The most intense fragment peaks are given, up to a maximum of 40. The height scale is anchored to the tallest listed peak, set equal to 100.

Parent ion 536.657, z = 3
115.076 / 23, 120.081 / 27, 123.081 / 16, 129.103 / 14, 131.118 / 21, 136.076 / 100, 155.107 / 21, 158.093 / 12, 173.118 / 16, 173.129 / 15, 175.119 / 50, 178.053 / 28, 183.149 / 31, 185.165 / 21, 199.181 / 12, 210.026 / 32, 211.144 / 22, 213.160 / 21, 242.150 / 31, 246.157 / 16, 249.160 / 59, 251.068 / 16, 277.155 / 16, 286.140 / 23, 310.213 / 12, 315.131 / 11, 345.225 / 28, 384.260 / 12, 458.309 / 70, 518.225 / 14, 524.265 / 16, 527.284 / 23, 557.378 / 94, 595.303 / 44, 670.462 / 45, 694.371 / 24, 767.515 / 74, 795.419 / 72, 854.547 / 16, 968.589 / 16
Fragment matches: 175.119 is y1 +R, 246.157 is y2 +A, 345.225 is y3 +V, 173.118 is y3^2, 458.309 is y4 +I, 557.378 is y5 +V, 670.462 is y6 +L, 767.515 is y7 +P, 384.260 is y7^2, 854.547 is y8 +S, 968.589 is y9 +N, 242.150 is b2 +LQ, 527.284 is b5 +ADV, 158.093 is y1-17, 183.149 is PL-28 internal, 185.165 is VL-28 internal, 211.144 is PL internal, 213.160 is VL internal, 286.140 is ADV internal, 310.213 is PLV internal, 315.131 is QAD internal
Proposed peptide: LQADVLNSPLVIVAR (low); else LQADVLNSPLVLVAR (low)
Observed mass: 1606.949 Da

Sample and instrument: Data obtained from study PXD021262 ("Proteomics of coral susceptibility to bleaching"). Recorded for this sample: organism: Montipora capitata; material: coral tissue and skeletal matrix. Proteolysis: trypsin. For these measurements the instrument was Q Exactive and fragmentation was done by HCD.